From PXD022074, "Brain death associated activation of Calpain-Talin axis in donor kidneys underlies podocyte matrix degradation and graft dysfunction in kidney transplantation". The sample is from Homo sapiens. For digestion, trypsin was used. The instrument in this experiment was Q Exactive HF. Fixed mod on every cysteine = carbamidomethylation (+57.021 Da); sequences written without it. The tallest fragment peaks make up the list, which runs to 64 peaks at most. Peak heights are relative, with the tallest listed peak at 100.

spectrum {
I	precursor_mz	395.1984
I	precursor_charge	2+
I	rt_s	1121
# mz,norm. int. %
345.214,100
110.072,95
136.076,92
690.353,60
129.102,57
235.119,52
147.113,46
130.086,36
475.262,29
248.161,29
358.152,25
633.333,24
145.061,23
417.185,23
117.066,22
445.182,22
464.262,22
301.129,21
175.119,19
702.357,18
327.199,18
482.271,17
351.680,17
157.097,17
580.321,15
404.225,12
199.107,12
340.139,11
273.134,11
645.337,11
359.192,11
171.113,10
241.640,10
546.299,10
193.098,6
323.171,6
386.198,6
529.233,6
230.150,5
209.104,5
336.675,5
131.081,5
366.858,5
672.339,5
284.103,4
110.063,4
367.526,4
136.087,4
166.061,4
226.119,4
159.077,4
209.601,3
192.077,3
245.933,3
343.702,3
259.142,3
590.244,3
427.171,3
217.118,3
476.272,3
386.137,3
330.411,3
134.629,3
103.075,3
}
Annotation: 147.11 -> y1 +K, 248.16 -> y2 +T, 345.21 -> y3 +P, 482.27 -> y4 +H, 241.64 -> y4^2+, 645.34 -> y5 +Y, 323.17 -> y5^2+, 702.36 -> y6 +G, 351.68 -> y6^2+, 145.06 -> b2 +SG, 445.18 -> b4 +YH, 129.10 -> y1-18, 130.09 -> y1-17, 230.15 -> y2-18, 327.20 -> y3-18, 464.26 -> y4-18, 427.17 -> b4-18, 117.07 -> a2, 417.19 -> a4, 171.11 -> internal PT-28, 199.11 -> internal PT, 235.12 -> internal HP, 273.13 -> internal YH-28, 301.13 -> internal YH, 358.15 -> internal GYH, 110.07 -> imm(H), 136.08 -> imm(Y)
Suggested sequence: SGYHPTK (confidence 99%)
Mods: none; Calculated mass: 788.3817 Da; Precursor error: +0.7 ppm; Bonds covered: 6 of 6; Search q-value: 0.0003; Protein match: Complement factor H-related protein 2 (CFHR2, P36980); Species: Homo sapiens; Observed mass: 788.382 Da; Stretches of unproven order: none
Looks chimeric with: VGSAAQTR (2+), giving 157.10 -> b2, 175.12 -> y1, 404.23 -> y3, 475.26 -> y4, 546.30 -> y5, 633.33 -> y6, 690.35 -> y7